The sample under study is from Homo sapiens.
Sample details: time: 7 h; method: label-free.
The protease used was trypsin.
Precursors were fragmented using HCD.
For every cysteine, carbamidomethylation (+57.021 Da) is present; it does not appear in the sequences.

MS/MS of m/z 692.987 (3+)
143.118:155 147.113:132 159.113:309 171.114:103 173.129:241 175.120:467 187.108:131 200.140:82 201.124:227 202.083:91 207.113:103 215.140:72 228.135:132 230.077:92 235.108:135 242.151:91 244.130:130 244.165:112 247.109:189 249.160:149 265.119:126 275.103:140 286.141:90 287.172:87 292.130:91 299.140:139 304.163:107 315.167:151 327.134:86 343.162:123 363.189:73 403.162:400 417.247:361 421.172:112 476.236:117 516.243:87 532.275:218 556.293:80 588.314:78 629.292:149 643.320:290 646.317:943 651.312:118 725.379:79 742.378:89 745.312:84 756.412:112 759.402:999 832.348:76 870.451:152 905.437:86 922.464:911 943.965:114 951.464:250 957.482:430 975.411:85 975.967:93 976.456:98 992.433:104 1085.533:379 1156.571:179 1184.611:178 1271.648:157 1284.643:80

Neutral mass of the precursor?
It is 2075.939 Da, since (m/z − 1.00728) × 3 gives that value.

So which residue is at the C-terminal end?
That is arginine (R).

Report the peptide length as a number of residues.
Number of residues: 17.

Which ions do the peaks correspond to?
* 175.120 = y1 +R
* 304.163 = y2 +E
* 417.247 = y3 +L
* 532.275 = y4 +D
* 646.317 = y5 +N
* 759.402 = y6 +L
* 922.464 = y7 +Y
* 1085.533 = y8 +Y
* 1156.571 = y9 +A
* 421.172 = b3 +EYQ
* 992.433 = b9
* 629.292 = y5-NH3
* 742.378 = y6-NH3
* 905.437 = y7-NH3
* 275.103 = b2-H2O
* 403.162 = b3-H2O
* 516.243 = b4-H2O
* 745.312 = b6-H2O
* 832.348 = b7-H2O
* 975.411 = b9-NH3
* 265.119 = a2
* 200.140 = LN-CO internal
* 202.083 = ND-CO internal
* 207.113 = AY-CO internal
* 228.135 = LN internal
* 230.077 = ND internal
* 235.108 = AY internal
* 242.151 = QL internal
* 292.130 = YQ internal
* 299.140 = YY-CO internal
* 327.134 = YY internal
* 343.162 = LND internal

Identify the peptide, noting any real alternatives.
* EYQLNDSAAYYLNDLER	confident, 99%